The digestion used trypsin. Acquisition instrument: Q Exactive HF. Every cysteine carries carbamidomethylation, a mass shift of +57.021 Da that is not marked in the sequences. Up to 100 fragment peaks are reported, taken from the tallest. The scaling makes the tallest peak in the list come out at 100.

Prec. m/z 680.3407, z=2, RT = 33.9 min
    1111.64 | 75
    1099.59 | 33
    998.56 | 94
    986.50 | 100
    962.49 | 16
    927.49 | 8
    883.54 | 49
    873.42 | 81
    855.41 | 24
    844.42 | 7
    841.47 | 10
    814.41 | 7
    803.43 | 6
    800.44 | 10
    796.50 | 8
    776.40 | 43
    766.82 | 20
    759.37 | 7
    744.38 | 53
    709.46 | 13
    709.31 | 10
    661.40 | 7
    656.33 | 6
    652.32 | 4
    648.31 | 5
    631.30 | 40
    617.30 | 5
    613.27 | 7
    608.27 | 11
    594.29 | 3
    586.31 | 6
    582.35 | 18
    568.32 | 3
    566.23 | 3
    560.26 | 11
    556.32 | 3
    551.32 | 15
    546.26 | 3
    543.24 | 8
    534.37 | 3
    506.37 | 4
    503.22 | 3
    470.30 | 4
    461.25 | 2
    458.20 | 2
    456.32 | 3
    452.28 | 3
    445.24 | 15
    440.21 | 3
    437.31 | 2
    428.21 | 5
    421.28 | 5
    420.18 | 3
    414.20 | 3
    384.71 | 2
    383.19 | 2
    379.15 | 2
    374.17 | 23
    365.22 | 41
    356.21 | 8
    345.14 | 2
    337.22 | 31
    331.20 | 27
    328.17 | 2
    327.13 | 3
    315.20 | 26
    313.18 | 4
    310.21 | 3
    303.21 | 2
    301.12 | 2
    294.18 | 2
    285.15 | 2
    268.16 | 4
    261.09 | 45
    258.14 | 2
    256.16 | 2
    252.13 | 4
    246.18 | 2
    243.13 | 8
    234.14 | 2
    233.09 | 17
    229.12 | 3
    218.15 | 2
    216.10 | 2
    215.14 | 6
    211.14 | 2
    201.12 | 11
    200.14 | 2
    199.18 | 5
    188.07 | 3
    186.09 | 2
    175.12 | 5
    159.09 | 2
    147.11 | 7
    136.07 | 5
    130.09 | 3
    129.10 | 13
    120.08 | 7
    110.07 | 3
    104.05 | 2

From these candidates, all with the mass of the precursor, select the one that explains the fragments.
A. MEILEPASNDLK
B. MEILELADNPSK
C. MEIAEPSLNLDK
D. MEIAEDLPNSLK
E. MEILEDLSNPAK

Option: B; peptide: MEILELADNPSK. b and y ions matched to peaks: 7 for A, 12 for B, 5 for C, 5 for D and 10 for E.

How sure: almost certain, 99%
Fragment ions: 104.05: immonium M | 129.10: y1-H2O | 130.09: y1-NH3 | 147.11: y1 | 215.14: internal EI-CO | 233.09: a2 | 234.14: y2 | 243.13: internal EI | 261.09: b2 | 313.18: y3-H2O | 327.13: internal DNP | 331.20: y3 | 356.21: internal EIL | 374.17: b3 | 414.20: internal LADN | 428.21: y4-NH3 | 445.24: y4 | 543.24: y5-NH3 | 560.26: y5 | 631.30: y6 | 744.38: y7 | 855.41: y8-H2O | 873.42: y8 | 986.50: y9 | 1099.59: y10